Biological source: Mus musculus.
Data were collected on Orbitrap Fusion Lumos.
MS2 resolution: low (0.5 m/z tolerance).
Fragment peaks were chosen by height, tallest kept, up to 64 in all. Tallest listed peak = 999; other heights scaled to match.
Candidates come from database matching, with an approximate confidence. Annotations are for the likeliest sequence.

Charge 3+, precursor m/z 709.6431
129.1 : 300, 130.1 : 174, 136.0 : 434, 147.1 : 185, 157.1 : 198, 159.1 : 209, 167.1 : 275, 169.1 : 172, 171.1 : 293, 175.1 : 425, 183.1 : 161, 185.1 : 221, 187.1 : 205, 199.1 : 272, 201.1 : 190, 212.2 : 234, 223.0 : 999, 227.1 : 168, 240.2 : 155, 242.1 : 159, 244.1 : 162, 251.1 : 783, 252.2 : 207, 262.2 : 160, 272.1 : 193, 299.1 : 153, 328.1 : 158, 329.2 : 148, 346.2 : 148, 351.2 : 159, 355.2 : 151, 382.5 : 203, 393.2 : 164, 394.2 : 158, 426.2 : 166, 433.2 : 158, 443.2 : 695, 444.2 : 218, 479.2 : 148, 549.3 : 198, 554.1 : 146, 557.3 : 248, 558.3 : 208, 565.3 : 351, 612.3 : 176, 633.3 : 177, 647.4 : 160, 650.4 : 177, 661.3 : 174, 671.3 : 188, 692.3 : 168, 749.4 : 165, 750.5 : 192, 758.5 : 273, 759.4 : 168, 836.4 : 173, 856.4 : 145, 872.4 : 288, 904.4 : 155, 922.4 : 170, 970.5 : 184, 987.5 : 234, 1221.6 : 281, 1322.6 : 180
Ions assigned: no assignments
Sequence: none found
Precursor neutral mass: 2125.907 Da